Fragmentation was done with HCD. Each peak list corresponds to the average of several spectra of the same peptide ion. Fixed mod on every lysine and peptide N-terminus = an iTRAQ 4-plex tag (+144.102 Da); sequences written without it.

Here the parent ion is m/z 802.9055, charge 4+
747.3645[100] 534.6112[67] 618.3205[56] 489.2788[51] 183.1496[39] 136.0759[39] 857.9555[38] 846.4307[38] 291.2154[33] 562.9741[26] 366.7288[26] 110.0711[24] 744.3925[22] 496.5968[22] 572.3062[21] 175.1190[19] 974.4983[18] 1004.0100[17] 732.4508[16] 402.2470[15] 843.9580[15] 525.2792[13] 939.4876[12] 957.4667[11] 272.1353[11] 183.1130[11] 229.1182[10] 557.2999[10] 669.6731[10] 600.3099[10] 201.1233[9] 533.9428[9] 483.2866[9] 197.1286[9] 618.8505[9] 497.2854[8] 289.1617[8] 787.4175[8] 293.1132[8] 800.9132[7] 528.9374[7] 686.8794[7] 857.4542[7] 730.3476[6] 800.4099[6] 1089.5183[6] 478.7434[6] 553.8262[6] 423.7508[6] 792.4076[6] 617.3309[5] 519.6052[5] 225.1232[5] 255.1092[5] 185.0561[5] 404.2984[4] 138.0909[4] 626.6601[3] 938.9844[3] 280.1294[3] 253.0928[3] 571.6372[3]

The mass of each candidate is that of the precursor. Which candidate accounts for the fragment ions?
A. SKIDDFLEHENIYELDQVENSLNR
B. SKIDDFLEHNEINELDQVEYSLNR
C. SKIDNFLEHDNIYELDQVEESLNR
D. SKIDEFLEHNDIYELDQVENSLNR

Candidate C: SKIDNFLEHDNIYELDQVEESLNR.

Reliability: 99%
Identified fragments:
- y6+, 747.36
- b11+++, 534.61
- y5+, 618.32
- y4+, 489.28
- immonium Y, 136.08
- b12++, 857.96
- y7+, 846.43
- b4++, 366.73
- immonium H, 110.07
- b10++, 744.39
- b10+++, 496.60
- b12+++, 572.31
- y1+, 175.12
- y8+, 974.50
- b14++, 1004.01
- b4+, 732.45
- y3+, 402.25
- b13++, 939.49
- y8-NH3+, 957.47
- y2-NH3+, 272.14
- internal SL-H2O, 183.11
- internal ID, 229.12
- b14+++, 669.67
- y5-H2O+, 600.31
- internal SL, 201.12
- b6++, 497.29
- y2+, 289.16
- internal YE, 293.11
- b9++, 686.88
- y9+, 1089.52
- y8-H2O++, 478.74
- b7++, 553.83
- b5++, 423.75
- b11-H2O++, 792.41
- b13+++, 626.66
- internal HD, 253.09